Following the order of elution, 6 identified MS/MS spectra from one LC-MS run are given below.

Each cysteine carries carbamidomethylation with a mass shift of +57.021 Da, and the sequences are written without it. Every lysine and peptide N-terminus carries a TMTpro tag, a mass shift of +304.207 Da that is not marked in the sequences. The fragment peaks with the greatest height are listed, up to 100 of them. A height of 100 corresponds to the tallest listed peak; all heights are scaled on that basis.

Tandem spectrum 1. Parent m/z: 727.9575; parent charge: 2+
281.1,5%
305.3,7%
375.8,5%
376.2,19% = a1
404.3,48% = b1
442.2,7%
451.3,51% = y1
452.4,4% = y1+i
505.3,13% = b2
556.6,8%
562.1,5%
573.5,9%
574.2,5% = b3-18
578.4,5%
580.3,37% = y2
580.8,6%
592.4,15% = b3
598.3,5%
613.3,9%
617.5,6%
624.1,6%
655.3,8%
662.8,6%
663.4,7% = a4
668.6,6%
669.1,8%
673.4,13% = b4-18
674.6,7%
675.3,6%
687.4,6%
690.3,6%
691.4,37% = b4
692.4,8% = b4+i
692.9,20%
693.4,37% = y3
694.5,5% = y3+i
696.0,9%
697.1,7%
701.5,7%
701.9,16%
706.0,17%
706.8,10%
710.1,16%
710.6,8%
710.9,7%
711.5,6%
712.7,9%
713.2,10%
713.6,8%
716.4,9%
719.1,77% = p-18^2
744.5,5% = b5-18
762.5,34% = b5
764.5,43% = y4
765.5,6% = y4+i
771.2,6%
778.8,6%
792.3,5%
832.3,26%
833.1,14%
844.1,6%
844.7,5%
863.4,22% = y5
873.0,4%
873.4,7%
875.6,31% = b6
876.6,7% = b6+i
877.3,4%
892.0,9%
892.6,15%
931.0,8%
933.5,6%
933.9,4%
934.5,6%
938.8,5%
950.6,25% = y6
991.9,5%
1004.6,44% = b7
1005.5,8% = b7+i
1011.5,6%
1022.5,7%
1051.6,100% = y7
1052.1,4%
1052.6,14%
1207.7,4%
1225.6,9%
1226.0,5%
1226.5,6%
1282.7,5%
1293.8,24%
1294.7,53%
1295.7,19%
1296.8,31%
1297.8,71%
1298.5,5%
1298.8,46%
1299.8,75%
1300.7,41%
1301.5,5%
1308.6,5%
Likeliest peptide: VTSVALEK (confidence 0.99)
Mods: only the fixed ones | Molecular formula: C53[13C]14H117N11[15N]4O19 | Residues whose order the peaks leave open: none

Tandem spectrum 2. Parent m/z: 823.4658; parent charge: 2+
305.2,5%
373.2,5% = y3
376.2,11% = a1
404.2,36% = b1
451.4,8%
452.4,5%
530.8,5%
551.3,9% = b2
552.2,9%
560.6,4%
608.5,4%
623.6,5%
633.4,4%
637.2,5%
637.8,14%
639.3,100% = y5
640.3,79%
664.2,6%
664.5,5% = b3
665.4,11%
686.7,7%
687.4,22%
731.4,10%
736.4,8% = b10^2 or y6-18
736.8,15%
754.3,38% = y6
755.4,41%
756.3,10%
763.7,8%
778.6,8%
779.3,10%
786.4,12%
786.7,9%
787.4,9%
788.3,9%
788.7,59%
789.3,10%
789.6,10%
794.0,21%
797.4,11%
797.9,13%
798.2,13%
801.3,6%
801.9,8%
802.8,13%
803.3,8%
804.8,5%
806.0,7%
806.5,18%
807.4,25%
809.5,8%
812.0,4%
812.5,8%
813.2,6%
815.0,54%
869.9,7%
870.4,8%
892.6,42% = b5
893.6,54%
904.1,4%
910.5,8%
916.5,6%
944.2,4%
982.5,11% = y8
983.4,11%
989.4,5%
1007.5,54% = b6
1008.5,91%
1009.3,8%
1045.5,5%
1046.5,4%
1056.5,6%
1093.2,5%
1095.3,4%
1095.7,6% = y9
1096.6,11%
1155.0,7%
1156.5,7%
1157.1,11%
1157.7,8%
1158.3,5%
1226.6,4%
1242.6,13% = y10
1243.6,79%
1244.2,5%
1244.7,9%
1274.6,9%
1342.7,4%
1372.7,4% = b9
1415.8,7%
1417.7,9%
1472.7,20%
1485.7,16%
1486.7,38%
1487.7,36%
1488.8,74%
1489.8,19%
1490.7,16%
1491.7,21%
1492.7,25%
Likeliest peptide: VFLLDDHEVVR (confidence 0.99)
Mods: only the fixed ones | Molecular formula: C69[13C]7H121N17[15N]2O21 | Residues whose order the peaks leave open: L4-D5, H7-E8, V10-R11

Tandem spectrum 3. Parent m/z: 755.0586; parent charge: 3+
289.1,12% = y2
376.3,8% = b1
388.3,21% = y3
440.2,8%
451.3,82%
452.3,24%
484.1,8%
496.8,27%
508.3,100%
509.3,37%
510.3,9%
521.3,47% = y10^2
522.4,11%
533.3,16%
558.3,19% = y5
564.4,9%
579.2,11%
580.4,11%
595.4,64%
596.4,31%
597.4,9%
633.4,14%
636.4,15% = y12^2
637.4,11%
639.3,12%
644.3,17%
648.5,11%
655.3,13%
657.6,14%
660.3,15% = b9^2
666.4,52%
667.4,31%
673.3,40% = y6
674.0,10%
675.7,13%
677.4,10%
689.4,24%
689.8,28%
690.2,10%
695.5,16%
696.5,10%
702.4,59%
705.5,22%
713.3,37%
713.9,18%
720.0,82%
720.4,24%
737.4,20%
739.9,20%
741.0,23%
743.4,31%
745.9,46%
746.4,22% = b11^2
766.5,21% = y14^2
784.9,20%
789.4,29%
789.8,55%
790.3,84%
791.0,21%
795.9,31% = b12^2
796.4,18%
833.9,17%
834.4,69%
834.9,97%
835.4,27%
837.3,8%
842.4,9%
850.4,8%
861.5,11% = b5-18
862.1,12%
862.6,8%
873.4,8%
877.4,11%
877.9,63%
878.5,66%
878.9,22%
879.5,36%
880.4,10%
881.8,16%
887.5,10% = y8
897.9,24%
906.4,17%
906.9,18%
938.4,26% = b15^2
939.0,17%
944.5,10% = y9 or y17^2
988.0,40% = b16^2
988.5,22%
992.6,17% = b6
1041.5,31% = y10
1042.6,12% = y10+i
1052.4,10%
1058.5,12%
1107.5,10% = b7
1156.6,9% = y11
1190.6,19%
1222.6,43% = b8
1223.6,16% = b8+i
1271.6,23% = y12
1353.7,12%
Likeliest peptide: ALQDFIDDPGDVDGLVNR (confidence 0.90)
Mods: only the fixed ones | Molecular formula: C92[13C]7H156N24[15N]2O34 | Residues whose order the peaks leave open: L2-D4, F5-I6, G14-L15, N17-R18

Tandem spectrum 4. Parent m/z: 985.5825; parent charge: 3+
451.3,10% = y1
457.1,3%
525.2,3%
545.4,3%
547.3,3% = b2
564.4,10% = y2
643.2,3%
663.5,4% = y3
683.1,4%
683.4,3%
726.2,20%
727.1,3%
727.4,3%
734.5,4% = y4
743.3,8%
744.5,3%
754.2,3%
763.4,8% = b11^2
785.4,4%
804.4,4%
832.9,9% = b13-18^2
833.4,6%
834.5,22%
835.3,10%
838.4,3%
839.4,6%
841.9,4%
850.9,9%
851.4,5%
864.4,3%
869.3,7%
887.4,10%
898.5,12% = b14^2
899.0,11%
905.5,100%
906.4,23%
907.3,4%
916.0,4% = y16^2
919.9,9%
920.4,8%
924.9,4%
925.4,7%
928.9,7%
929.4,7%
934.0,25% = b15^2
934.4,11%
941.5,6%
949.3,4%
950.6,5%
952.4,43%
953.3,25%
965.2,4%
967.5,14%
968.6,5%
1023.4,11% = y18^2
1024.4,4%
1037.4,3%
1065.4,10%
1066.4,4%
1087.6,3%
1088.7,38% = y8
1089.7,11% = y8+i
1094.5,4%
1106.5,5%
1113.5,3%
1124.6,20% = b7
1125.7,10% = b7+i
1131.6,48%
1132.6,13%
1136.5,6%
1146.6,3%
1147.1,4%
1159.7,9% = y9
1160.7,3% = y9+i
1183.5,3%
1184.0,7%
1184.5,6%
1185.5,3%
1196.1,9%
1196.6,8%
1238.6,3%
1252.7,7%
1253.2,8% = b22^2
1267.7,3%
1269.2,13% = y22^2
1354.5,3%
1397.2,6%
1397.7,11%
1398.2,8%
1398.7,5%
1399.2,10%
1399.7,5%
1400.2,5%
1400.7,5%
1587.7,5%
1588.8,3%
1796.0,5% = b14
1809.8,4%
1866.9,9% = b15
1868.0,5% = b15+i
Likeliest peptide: LEISYTLPTTTTGLAPSGLAVLK (confidence 0.90)
Mods: only the fixed ones | Molecular formula: C123[13C]14H230N26[15N]4O40 | Residues whose order the peaks leave open: I3-Y5, T6-L7, P8-T11, T12-L14, P16-L19

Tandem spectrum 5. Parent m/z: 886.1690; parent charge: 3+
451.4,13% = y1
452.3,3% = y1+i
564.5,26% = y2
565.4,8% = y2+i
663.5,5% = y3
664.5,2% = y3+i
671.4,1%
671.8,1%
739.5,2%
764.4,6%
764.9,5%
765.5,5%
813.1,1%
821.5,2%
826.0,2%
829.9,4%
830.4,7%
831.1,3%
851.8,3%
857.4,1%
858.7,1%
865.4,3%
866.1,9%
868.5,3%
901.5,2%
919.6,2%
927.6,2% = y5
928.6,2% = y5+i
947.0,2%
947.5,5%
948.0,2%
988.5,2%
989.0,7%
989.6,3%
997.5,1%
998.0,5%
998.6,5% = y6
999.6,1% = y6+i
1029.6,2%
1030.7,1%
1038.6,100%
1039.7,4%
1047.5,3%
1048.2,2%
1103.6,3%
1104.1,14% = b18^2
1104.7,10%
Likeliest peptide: VDPADAGVQTTWIAYTVLK (confidence 0.90)
Mods: only the fixed ones | Molecular formula: C110[13C]14H196N24[15N]4O35 | Residues whose order the peaks leave open: V1-I13, Y15-T16

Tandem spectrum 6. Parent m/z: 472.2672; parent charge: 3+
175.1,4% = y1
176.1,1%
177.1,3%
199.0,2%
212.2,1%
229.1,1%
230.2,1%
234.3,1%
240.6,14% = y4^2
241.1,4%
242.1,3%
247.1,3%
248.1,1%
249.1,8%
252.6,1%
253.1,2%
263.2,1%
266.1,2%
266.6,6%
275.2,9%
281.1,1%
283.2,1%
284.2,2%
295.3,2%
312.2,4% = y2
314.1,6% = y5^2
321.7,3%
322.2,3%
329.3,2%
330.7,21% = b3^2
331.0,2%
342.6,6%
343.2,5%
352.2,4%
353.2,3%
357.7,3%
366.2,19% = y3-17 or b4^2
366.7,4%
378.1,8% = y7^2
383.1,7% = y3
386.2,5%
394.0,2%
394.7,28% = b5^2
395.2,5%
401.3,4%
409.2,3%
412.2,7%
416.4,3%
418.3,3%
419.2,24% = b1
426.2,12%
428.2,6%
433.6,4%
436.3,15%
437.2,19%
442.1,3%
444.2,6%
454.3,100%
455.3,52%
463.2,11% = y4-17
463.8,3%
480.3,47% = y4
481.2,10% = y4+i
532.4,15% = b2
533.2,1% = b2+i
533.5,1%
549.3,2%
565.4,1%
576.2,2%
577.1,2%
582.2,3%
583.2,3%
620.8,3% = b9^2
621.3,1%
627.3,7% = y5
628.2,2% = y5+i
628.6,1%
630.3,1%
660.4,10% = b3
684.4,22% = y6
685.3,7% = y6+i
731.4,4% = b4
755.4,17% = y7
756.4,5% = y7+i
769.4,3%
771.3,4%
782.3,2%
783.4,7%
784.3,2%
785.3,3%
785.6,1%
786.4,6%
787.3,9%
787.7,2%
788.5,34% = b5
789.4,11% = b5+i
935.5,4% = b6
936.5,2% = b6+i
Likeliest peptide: NLQAGFPAHR (confidence 0.99)
Mods: only the fixed ones | Molecular formula: C57[13C]7H100N18[15N]2O16 | Residues whose order the peaks leave open: none

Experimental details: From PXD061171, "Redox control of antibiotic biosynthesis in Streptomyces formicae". The sample was prepared from Streptomyces formicae. The sample: material: whole-cell biomass; medium: SFM agar; time: 5 days growth. The proteins were cleaved with trypsin. Instrument = Orbitrap Eclipse; fragmentation = CID. Fragments were measured at unit resolution, so match them within 0.5 m/z.